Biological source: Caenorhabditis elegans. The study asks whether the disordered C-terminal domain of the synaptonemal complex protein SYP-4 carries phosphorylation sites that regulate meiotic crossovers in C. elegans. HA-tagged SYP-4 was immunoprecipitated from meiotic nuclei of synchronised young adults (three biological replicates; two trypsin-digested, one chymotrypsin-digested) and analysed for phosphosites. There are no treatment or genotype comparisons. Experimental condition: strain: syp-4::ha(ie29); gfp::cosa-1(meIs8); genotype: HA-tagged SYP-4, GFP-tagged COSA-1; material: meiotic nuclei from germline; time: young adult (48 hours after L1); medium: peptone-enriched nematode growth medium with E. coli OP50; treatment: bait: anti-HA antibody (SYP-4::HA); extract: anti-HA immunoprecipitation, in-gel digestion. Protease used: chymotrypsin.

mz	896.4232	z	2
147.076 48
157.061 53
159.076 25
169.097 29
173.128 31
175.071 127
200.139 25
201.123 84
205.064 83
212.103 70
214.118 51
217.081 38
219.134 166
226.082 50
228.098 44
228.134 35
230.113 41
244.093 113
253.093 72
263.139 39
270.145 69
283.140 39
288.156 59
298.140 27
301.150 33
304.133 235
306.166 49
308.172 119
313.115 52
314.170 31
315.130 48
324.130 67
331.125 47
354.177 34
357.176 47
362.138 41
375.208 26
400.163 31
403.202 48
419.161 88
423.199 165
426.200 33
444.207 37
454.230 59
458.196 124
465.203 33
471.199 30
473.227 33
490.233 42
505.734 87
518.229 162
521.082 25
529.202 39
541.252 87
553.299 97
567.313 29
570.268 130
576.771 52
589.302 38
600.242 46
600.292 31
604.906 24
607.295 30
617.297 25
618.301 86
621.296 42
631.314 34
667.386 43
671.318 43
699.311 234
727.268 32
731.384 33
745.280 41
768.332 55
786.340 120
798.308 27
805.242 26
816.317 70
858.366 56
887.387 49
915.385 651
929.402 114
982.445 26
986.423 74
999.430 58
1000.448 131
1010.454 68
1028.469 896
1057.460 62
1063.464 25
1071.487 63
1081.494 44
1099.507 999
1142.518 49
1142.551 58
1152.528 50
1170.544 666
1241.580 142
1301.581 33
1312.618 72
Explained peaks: [(219.134, "y2"), (306.166, "y3"), (308.172, "b3"), (423.199, "b4"), (570.268, "b5"), (699.311, "b6"), (786.340, "b7"), (915.385, "b8"), (1028.469, "b9"), (1099.507, "b10"), (1170.544, "b11"), (1241.580, "b12"), (621.296, "b12²⁺"), (1312.618, "b13"), (201.123, "y2-H2O"), (288.156, "y3-H2O"), (768.332, "b7-H2O"), (1010.454, "b9-H2O"), (505.734, "b9-H2O²⁺"), (1081.494, "b10-H2O"), (541.252, "b10-H2O²⁺"), (1152.528, "b11-H2O"), (576.771, "b11-H2O²⁺"), (671.318, "a6"), (887.387, "a8"), (1142.551, "a11"), (147.076, "int. SS-CO"), (157.061, "int. SS-H2O"), (159.076, "int. AS"), (175.071, "int. SS"), (212.103, "int. AAS-H2O"), (214.118, "int. AAA"), (217.081, "int. ES"), (230.113, "int. AAS"), (253.093, "int. HD"), (301.150, "int. AAAS"), (314.170, "int. ELA"), (324.130, "int. AHD"), (400.163, "int. HDF"), (471.199, "int. AHDF"), (529.202, "int. HDFE")]
Call: VAHDFESELAAAASSSSL
Assignment confidence: 0.99
Calculated monoisotopic mass: 1790.8323 Da
Error: -0.2 ppm
Bond coverage: 13 of 17
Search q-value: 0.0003
Protein match: Actin (act-5, O45815)
Observed mass: 1790.832 Da
Residues the ladder does not order: V1-H3, S17-L18